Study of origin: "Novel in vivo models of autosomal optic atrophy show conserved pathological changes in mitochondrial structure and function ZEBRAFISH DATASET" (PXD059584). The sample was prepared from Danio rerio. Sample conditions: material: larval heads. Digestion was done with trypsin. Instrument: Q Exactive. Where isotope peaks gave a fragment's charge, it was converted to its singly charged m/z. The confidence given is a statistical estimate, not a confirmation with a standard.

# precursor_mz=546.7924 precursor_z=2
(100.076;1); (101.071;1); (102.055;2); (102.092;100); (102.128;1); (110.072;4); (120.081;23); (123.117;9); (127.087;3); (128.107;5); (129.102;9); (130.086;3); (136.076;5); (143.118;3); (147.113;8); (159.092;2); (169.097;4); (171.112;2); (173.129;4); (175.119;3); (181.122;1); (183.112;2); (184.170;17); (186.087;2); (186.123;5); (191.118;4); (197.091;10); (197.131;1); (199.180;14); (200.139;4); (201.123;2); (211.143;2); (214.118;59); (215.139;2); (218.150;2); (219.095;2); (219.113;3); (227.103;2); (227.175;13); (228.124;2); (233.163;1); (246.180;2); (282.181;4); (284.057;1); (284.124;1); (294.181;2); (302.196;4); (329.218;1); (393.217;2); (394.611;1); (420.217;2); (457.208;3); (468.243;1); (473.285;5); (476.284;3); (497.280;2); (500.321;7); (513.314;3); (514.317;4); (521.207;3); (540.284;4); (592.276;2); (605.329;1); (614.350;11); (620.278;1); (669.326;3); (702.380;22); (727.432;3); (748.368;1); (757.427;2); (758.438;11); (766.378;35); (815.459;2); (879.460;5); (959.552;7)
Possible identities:
1) VNLPEFM[Oxidation]VK (confidence 99%)
Modifications: oxidation on M7
Elemental formula: C50H81N11O14S
Theoretical neutral mass: 1091.5685 Da
Error: +1.6 ppm
Matched intensity: 40%
Cleavages seen: 7 of 8
Residues whose order the peaks leave open: V1-N2
Fragment annotation: 147.11 y1, 246.18 y2, 393.22 y3, 540.28 y4, 669.33 y5, 766.38 y6, 879.46 y7, 214.12 b2, 129.10 y1-18, 130.09 y1-17, 329.22 y3-64, 476.28 y4-64, 605.33 y5-64, 702.38 y6-64, 748.37 y6-18, 815.46 y7-64, 197.09 b2-17, 186.12 a2, 521.21 int(PEFM[Oxidation]), 102.06 immonium E, 120.08 immonium F